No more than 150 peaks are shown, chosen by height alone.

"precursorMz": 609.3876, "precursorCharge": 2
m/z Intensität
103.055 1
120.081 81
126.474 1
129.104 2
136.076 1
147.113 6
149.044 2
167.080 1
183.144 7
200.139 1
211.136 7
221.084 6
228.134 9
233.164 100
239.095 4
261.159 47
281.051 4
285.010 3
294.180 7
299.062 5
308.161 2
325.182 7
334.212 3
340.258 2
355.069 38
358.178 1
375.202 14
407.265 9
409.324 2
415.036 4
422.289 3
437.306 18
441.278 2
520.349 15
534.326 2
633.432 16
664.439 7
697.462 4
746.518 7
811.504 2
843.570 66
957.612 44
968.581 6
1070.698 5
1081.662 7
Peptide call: FLNPIILLFK
Posterior probability: 99%
Modifications: none
Error: +1.9 ppm
Matched intensity: 76%
Precursor neutral mass: 1216.761 Da
Residues whose order the peaks leave open: none
Marked peaks: 120.081 is immonium F; 129.104 is y1-H2O; 147.113 is y1; 200.139 is internal LN-CO; 228.134 is internal LN; 233.164 is a2; 261.159 is b2; 294.180 is y2; 340.258 is internal IIL; 358.178 is b3-NH3; 375.202 is b3; 407.265 is y3; 422.289 is y7^2; 520.349 is y4; 633.432 is y5; 697.462 is internal PIILLF; 746.518 is y6; 811.504 is b7; 843.570 is y7; 957.612 is y8; 1070.698 is y9

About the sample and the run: The specimen is from Paramecium triaurelia. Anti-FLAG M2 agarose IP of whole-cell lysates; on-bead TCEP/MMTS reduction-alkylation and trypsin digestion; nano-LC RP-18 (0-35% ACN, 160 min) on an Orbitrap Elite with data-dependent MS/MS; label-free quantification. The enzyme used for digestion was trypsin. The peptides were measured on LTQ Orbitrap Elite.